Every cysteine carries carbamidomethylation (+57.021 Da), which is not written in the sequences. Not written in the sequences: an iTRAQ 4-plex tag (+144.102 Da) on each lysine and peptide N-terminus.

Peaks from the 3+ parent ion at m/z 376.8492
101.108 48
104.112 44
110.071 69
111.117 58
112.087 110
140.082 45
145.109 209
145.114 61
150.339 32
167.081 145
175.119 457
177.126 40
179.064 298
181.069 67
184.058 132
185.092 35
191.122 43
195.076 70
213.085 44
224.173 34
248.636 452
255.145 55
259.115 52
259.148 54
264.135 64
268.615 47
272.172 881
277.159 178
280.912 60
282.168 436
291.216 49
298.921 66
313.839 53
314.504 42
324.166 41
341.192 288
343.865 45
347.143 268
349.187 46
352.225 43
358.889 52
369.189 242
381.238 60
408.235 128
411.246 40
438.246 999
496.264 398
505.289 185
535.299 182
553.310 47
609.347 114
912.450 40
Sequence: HVDPPS[Phospho]PR 0.99
Molecular formula: C43[13C]3H74N14[15N]O16P; Theoretical neutral mass: 1127.5247 Da; Precursor mass error: +1.0 ppm; Protein: Spermatogenesis-associated protein 6 (Spata6, Q3U6K5); Protein's organism: Mus musculus; Neutral mass: 1127.526 Da; Order not shown by the fragments: P5-S6
Labelled peaks: 110.071 = imm. H | 112.087 = imm. R-NH3 | 145.109 = tag ion | 175.119 = y1 | 185.092 = int DP-CO | 191.122 = b2^2+ | 213.085 = int DP | 248.636 = b3^2+ | 255.145 = y2-NH3 | 268.615 = y4^2+ | 272.172 = y2 | 282.168 = b1 | 341.192 = y3-H3PO4 | 381.238 = b2 | 438.246 = y4-H3PO4 | 496.264 = b3 | 535.299 = y5-H3PO4

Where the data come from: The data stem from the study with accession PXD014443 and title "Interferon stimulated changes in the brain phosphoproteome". Species: Mus musculus. Recorded for this sample: material: primary astrocytes; extract: singly phosphorylated peptides; fraction: 2. The proteins were cleaved with trypsin. Instrument | Q Exactive.